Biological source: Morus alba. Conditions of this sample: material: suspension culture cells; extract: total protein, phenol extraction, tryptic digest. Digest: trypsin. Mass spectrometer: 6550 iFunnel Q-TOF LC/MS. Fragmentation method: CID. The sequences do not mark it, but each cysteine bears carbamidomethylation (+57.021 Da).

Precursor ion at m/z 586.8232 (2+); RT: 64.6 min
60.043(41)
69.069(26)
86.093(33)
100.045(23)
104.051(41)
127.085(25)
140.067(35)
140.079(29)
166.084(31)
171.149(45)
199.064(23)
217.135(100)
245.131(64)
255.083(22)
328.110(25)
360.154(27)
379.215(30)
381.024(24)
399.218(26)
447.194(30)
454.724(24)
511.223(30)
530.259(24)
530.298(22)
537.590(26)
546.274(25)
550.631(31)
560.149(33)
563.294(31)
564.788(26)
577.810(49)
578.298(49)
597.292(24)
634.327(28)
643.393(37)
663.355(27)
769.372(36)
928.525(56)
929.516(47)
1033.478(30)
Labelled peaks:
530.298,y4
643.393,y5 +I
928.525,y8 +DAV
245.131,b2 +ML
360.154,b3 +D
530.259,b5 +AV
217.135,a2
577.810,precursor-H2O²⁺
86.093,L/I immonium
104.051,M immonium
Best match: MLDAVIQNIR
Reliability: probable, 90%
PTMs: none
Molecular formula: C50H89N15O15S
Monoisotopic mass: 1171.6383 Da
Precursor error: -5.5 ppm
Matched intensity: 33%
Bonds covered: 4 of 9
Neutral mass: 1171.632 Da